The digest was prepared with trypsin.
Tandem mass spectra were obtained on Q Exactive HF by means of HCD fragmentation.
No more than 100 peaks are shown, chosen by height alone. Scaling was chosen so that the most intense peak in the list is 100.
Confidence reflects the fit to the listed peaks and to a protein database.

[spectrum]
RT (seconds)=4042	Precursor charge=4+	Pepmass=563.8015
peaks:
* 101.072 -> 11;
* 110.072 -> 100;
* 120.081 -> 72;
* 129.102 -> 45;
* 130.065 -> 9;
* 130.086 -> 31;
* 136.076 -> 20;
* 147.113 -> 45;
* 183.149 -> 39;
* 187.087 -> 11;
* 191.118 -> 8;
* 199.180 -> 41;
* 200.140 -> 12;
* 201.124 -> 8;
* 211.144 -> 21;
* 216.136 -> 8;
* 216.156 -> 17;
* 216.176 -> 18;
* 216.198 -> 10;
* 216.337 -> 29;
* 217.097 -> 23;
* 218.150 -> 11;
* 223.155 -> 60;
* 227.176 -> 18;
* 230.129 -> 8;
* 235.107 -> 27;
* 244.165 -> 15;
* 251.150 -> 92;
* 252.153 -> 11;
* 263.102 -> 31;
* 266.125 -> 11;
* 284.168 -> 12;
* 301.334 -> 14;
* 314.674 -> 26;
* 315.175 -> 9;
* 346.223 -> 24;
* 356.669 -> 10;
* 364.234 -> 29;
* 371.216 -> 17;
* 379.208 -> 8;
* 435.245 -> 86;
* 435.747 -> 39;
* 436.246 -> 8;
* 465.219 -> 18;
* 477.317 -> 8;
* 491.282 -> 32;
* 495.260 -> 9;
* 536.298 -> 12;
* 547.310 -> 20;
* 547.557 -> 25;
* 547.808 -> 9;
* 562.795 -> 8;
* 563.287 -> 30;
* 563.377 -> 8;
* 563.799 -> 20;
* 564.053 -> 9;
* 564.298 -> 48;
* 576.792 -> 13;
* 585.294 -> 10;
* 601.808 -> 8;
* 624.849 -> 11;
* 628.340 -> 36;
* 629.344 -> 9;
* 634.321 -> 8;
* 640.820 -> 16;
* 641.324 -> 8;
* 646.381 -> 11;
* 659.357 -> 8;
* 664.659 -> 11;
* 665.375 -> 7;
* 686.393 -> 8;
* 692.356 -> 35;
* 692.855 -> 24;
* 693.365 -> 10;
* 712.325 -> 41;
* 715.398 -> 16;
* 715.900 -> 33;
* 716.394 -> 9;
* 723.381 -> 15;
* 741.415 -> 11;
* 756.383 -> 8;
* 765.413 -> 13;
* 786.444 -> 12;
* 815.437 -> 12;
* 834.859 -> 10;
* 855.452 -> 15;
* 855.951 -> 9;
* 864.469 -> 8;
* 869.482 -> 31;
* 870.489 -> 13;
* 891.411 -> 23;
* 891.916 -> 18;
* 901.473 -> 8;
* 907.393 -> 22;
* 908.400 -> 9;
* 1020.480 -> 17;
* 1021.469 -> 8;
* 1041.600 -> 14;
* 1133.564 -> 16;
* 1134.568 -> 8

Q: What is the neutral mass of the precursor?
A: Neutral mass: 2251.177 Da; formula: (m/z − 1.00728) × 4.

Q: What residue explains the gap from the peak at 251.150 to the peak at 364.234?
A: A difference of 113.084 is observed; it matches leucine or isoleucine (L/I), residue mass 113.084.

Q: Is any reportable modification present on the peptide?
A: Yes, it bears dioxidation on C13.

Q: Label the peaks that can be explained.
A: 110.072 [H immonium], 251.150 [b2], 435.245 [y9^2], 223.155 [a2], 147.113 [y1], 129.102 [y1-H2O], 435.747 [y9^2 M+1], 628.340 [y6], 692.356 [b13^2], 491.282 [y5], 130.086 [y1-NH3], 869.482 [y9], 364.234 [b3], 314.674 [y6^2], 692.855 [b13^2 M+1], 346.223 [b3-H2O], 563.799 [p^4], 371.216 [y7^2], 870.489 [y9 M+1], 200.140 [y2-H2O], 624.849 [b12^2], 218.150 [y2], 252.153 [b2 M+1], 629.344 [y6 M+1], 564.053 [p^4 M+1], 315.175 [y6^2 M+1], 379.208 [b11^3], 201.124 [y2-NH3], 756.383 [b15^2], 477.317 [b4], 436.246 [y9^2 M+2]

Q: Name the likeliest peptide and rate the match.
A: HLIIGVSSDRGLC[+31.9898]GAIHSSVAK (0.85)

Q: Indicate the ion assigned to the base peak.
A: You are looking at H immonium at m/z 110.072, which corresponds to the immonium ion of histidine.

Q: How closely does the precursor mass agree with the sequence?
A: Expected m/z 563.8009; deviation +1.2 ppm.

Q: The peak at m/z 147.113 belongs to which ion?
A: That peak, m/z 147.113, is y1: the last residue (K), charge 1+.